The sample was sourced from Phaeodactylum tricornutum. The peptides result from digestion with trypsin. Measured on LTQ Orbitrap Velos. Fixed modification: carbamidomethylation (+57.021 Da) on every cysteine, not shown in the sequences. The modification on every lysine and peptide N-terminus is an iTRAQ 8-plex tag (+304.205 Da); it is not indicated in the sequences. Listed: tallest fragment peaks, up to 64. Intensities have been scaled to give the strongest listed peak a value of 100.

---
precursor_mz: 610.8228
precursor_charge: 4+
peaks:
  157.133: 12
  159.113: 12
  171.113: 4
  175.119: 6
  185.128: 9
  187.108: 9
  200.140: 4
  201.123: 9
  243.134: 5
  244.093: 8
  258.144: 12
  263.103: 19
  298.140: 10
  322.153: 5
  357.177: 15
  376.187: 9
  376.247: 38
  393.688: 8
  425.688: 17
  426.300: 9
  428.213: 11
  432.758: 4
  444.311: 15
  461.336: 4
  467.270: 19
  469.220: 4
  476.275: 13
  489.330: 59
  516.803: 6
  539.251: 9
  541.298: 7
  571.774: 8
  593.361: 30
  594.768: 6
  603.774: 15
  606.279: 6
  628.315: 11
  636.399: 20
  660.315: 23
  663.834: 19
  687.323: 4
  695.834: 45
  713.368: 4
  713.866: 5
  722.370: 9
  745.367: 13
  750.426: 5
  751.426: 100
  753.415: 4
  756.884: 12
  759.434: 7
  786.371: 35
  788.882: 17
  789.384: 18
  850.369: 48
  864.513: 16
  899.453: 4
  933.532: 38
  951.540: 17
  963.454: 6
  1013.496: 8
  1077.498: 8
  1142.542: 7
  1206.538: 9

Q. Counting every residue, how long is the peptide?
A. The peptide is 18 residues long.

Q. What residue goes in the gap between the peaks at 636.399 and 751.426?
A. Between the peaks lies a gap of 115.027, matching aspartate (D), for which the residue mass is 115.027.

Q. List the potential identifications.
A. ALFDLSVAIENLPM(ox)HFM(ox)R, 0.99

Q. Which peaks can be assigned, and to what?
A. {"int AI-CO": 157.133, "int SV-CO": 159.113, "int VA": 171.113, "y1": 175.119, "int AI": 185.128, "int SV": 187.108, "int LS": 201.123, "int IE": 243.134, "int EN": 244.093, "int SVA": 258.144, "int FD": 263.103, "y2": 322.153, "int IEN": 357.177, "int LFD": 376.187, "b1": 376.247, "y6-CH4SO++": 393.688, "y6++": 425.688, "int AIEN": 428.213, "a2": 461.336, "y3": 469.220, "b2": 489.330, "y8++": 539.251, "y9-CH4SO++": 571.774, "y9-H2O++": 594.768, "y9++": 603.774, "y4": 606.279, "y10-CH4SO++": 628.315, "b3": 636.399, "y10++": 660.315, "y11-CH4SO++": 663.834, "y11-NH3++": 687.323, "y11++": 695.834, "y12-CH4SO++": 713.368, "y12-CH4SO++ M+1": 713.866, "y12++": 745.367, "b4": 751.426, "y13-CH4SO++": 756.884, "y6-CH4SO": 786.371, "y13++": 788.882, "y13++ M+1": 789.384, "y6": 850.369, "b5": 864.513, "y7-CH4SO": 899.453, "b6-H2O": 933.532, "b6": 951.540, "y7": 963.454, "y8-CH4SO": 1013.496, "y8": 1077.498, "y9-CH4SO": 1142.542, "y9": 1206.538}

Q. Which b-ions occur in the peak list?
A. b1, b2, b3, b4, b5 and b6.

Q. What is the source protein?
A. Uncharacterized protein (PHATRDRAFT_26635, B7FV45), residues 261 to 278.

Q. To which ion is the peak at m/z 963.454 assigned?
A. That peak, m/z 963.454, is y7: the last 7 residues (LPMHFMR), charge 1+.